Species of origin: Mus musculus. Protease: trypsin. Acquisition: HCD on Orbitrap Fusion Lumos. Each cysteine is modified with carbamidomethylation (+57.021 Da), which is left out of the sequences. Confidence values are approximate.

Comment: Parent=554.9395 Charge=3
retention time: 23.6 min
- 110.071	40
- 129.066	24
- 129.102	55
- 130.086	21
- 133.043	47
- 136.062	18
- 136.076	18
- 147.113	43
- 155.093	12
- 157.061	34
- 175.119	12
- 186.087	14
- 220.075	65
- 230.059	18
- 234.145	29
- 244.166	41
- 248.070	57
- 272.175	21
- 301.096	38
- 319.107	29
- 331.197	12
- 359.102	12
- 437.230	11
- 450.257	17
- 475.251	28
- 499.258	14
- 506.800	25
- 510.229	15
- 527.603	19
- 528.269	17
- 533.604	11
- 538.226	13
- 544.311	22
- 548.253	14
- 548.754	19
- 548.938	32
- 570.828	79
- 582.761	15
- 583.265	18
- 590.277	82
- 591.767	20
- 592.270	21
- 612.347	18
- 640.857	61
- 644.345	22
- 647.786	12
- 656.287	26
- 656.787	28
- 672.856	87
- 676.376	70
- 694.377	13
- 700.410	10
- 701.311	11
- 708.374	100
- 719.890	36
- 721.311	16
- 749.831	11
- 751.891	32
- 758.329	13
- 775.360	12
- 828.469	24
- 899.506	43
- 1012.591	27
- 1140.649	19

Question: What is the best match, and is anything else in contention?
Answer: CSAGM[Oxidation]GALAQRPGGVSK
Estimated confidence: 99%
Competing matches: nothing close

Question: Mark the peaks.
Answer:
- y15^2, 708.37
- y14^2, 672.86
- y12^2, 570.83
- y15-64^2, 676.38
- a2, 220.08
- y14-64^2, 640.86
- b2, 248.07
- y1-18, 129.10
- a1, 133.04
- y1, 147.11
- y9, 899.51
- b3-18, 301.10
- y16-64^2, 719.89
- y16^2, 751.89
- prec-18^3, 548.94
- b3, 319.11
- y2, 234.15
- y10, 1012.59
- y10^2, 506.80
- internal-AG, 129.07
- y8, 828.47
- y6, 544.31
- y13^2, 644.35
- y1-17, 130.09
- y12, 1140.65
- y13-64^2, 612.35
- b2-18, 230.06
- y9^2, 450.26
- prec-64^3, 533.60
- y7, 700.41

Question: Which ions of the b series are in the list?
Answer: b2 and b3.

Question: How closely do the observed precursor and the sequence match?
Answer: Computed m/z 554.9399, giving -0.7 ppm error.